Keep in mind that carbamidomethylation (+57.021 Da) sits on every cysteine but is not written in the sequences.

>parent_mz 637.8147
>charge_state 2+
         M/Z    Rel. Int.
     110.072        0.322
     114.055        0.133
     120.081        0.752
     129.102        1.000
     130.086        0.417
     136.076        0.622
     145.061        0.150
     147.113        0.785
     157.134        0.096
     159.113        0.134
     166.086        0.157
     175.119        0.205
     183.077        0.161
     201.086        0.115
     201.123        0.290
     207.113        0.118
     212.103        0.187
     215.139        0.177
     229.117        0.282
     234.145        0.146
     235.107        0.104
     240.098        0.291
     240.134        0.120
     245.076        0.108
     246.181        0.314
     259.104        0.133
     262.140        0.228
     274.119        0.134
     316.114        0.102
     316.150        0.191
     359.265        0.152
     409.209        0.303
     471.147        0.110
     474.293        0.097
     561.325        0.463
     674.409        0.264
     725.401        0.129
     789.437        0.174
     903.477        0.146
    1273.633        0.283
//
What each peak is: 147.113 y1 +K | 246.181 y2 +V | 359.265 y3 +I | 474.293 y4 +D | 561.325 y5 +S | 674.409 y6 +I | 789.437 y7 +D | 903.477 y8 +N | 114.055 b1 +[Acetyl]-A | 201.086 b2 +S | 129.102 y1-H2O | 130.086 y1-NH3 | 183.077 b2-H2O | 240.098 b3-H2O | 259.104 int SGN | 316.150 int DIS
Putative IDs:
1. [Acetyl]-ASGNNDISDIVK (very high, 99%)
PTMs: acetylation on the N-terminus | Formula: C52H87N15O22 | Share of listed intensity explained: 48% | Backbone bonds with an ion: 10 of 11 | Source protein: Enolase-phosphatase E1 (SFRICE_004714, A0A2H1VDQ7) | Position in protein: 2-13 | Taxon: Spodoptera frugiperda

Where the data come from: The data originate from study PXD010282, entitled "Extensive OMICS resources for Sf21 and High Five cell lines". Species in the dataset: Spodoptera frugiperda and Trichoplusia ni. Experimental condition: strain: Sf21; material: cells; extract: tryptic peptides, high pH reversed-phase prefractionated; method: MaxQuant Andromeda peak list, HCD FTMS. Enzyme: trypsin. Where isotope peaks gave a fragment's charge, it was converted to its singly charged m/z.